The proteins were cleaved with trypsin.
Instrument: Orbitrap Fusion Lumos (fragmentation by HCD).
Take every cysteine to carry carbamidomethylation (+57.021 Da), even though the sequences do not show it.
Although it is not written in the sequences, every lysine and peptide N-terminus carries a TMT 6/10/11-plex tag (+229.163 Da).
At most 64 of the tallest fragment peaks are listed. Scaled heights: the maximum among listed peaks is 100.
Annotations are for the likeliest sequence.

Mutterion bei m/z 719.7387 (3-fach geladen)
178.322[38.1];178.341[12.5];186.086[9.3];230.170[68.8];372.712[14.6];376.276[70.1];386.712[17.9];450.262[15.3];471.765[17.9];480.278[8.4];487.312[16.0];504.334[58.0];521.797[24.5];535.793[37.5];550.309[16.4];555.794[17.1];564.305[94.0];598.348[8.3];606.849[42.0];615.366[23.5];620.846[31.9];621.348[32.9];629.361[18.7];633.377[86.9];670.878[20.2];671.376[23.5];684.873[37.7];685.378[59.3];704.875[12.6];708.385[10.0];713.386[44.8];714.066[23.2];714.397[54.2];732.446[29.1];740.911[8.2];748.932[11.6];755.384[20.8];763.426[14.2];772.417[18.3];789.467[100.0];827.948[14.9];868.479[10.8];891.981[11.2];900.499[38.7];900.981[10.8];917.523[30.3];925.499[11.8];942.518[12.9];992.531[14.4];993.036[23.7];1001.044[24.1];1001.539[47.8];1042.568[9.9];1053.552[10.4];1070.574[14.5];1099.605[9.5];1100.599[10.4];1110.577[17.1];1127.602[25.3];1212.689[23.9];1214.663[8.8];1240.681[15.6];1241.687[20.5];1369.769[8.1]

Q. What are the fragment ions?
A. {"376.276": "y1", "504.334": "y2", "633.377": "y3", "732.446": "y4", "789.467": "y5", "917.523": "y6", "900.499": "y14^2", "772.417": "b4", "386.712": "b4^2", "942.518": "b6", "471.765": "b6^2", "1070.574": "b7", "535.793": "b7^2", "1127.602": "b8", "564.305": "b8^2", "1240.681": "b9", "620.846": "b9^2", "684.873": "b10^2", "713.386": "b11^2", "487.312": "y2-NH3", "615.366": "y3-H2O", "450.262": "y6-H2O^2", "891.981": "y14-NH3^2", "755.384": "b4-NH3", "868.479": "b5-NH3", "925.499": "b6-NH3", "1053.552": "b7-NH3", "1110.577": "b8-NH3", "555.794": "b8-NH3^2", "704.875": "b11-NH3^2", "1099.605": "a8", "1212.689": "a9", "714.066": "parent-NH3^3", "186.086": "internal GQ", "230.170": "cleaved tag", "621.348": "b9^2 isotope", "685.378": "b10^2 isotope", "714.397": "parent-NH3^3 isotope", "1100.599": "a8 isotope", "1241.687": "b9 isotope"}

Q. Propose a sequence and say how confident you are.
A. QREELGQGLQGVEQK
ID confidence: confident, 99%

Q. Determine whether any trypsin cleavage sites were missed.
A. 1, C-terminal to R2.

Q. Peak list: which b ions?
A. b4, b6, b7, b8, b9, b10 and b11.